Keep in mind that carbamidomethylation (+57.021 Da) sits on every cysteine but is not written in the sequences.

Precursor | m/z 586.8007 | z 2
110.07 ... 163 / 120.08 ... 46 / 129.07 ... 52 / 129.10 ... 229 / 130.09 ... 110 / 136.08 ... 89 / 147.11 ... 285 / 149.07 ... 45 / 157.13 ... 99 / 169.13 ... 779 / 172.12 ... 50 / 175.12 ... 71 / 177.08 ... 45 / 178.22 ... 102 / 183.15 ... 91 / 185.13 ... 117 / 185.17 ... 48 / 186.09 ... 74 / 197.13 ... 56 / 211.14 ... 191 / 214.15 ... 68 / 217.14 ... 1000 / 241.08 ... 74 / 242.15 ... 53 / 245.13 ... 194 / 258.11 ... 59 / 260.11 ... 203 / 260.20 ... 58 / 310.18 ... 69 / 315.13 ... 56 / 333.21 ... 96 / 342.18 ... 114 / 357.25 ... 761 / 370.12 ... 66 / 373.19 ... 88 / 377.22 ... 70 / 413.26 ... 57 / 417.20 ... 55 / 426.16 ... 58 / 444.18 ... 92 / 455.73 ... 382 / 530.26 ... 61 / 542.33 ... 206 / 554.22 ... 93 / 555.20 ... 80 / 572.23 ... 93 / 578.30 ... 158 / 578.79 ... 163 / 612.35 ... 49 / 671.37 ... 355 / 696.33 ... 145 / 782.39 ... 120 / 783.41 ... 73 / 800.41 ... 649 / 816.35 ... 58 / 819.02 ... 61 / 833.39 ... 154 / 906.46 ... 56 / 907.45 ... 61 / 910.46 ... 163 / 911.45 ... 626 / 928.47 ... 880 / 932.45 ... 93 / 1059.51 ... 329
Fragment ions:
* 129.10 = y1-H2O+
* 130.09 = y1-NH3+
* 147.11 = y1+
* 183.15 = int. PL-CO
* 186.09 = int. GQ
* 211.14 = int. PL
* 217.14 = a2+
* 245.13 = b2+
* 258.11 = int. QE
* 260.11 = int. MQ
* 260.20 = y2+
* 315.13 = int. EGQ
* 357.25 = y3+
* 373.19 = b3+
* 455.73 = y8-H2O++
* 530.26 = y9++
* 542.33 = y5+
* 671.37 = y6+
* 782.39 = y7-H2O+
* 800.41 = y7+
* 816.35 = b7+
* 910.46 = y8-H2O+
* 911.45 = y8-NH3+
* 928.47 = y8+
* 1059.51 = y9+
Sequence: IMQEEGQPLK
Assignment confidence: almost certain
Modified residues: none
Elemental formula: C50H85N13O17S
Calculated mass: 1171.5907 Da
Matched intensity: 65%
Bonds covered: 8 of 9
Organism: Homo sapiens
Neutral mass: 1171.587 Da
Order not shown by the fragments: G6-Q7

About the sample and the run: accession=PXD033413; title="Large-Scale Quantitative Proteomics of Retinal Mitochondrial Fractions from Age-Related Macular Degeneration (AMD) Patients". The sample derives from Homo sapiens. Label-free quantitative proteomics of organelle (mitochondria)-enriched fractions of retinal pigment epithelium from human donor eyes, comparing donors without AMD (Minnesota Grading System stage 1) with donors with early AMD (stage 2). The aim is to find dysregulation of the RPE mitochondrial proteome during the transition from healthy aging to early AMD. Conditions of this sample: material: retinal pigment epithelium, organelle-enriched fraction; clinical group: early AMD (Minnesota Grading System stage 2). Digest: trypsin. The instrument in this experiment was Orbitrap Fusion Lumos.